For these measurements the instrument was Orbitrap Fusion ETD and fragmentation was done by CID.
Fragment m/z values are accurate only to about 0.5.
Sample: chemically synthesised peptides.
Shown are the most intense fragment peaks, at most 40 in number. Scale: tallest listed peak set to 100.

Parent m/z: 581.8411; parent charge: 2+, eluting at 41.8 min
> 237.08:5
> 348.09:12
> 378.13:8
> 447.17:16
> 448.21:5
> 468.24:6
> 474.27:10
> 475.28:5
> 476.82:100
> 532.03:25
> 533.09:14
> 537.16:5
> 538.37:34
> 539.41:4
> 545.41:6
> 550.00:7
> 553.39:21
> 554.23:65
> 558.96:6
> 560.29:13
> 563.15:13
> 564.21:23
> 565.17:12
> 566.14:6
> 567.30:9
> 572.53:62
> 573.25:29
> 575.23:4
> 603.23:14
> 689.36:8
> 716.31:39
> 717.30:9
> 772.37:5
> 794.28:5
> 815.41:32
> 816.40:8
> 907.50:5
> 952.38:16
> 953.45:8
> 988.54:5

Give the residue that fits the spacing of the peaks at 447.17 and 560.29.
The gap comes to 113.12. The residue that fits is leucine or isoleucine (L/I), residue mass 113.08.

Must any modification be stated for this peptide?
Nope.

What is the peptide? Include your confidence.
PLHVIEWLR
How sure: 99%

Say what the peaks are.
{"474.27": "y3", "603.23": "y4", "716.31": "y5", "815.41": "y6", "952.38": "y7", "476.82": "y7 2+", "348.09": "b3", "447.17": "b4", "560.29": "b5", "689.36": "b6", "988.54": "b8", "572.53": "precursor-H2O 2+", "448.21": "b4 isotope", "717.30": "y5 isotope", "816.40": "y6 isotope", "953.45": "y7 isotope"}

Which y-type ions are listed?
y3, y4, y5, y6 and y7.

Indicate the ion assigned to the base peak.
m/z 476.82 is due to y7 2+, that is, the last 7 residues (HVIEWLR), charge 2+.